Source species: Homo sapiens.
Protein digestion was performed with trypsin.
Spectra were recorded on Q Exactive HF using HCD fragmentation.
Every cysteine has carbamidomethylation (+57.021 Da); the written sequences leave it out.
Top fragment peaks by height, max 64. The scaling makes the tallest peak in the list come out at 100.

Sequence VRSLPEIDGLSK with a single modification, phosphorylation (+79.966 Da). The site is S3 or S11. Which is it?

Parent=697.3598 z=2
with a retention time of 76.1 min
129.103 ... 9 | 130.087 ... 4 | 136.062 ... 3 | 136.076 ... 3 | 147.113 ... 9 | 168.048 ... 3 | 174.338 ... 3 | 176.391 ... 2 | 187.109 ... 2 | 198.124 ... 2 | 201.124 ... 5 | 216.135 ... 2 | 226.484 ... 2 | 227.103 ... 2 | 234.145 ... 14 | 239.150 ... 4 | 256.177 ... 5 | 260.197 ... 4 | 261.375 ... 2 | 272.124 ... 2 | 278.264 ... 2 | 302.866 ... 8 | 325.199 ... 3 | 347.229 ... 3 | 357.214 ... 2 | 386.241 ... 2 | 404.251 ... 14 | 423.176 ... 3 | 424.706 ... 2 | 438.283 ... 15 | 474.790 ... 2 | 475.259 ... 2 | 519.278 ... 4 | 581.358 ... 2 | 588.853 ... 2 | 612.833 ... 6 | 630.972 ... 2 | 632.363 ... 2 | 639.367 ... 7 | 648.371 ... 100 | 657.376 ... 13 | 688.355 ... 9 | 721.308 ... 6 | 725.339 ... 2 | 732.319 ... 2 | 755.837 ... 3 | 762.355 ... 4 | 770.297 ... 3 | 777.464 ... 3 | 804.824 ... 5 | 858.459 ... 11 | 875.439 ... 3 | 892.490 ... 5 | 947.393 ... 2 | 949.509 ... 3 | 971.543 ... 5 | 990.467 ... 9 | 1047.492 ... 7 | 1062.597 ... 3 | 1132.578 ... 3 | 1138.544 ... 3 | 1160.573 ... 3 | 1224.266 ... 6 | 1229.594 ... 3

There is a fit between y2 at 234.145, y4 at 404.251 and y8 at 858.459 and S3, and none between y2 at 234.145, y4 at 404.251 and y8 at 858.459 and S11. S3 is the site: VRS[+79.9663]LPEIDGLSK.

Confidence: high
Fragment matches: 648.37 (parent-H3PO4 2+); 438.28 (b4-H3PO4); 404.25 (y4); 234.15 (y2); 858.46 (y8); 688.36 (parent-H2O 2+); 990.47 (b8); 129.10 (y1-H2O); 147.11 (y1); 1047.49 (b9); 256.18 (b2); 971.54 (y9); 201.12 (int. LS); 892.49 (b8-H3PO4); 130.09 (y1-NH3); 239.15 (b2-NH3); 762.36 (b6); 519.28 (y5); 1062.60 (b10-H3PO4); 1229.59 (b11-H2O); 1160.57 (b10); 423.18 (b3); 777.46 (b7-H3PO4); 325.20 (b3-H3PO4); 875.44 (b7); 1138.54 (y10); 949.51 (b9-H3PO4); 1132.58 (a10); 347.23 (y3); 216.14 (y2-H2O); 475.26 (b9-H3PO4 2+); 632.36 (y6); 227.10 (int. PE); 386.24 (y4-H2O)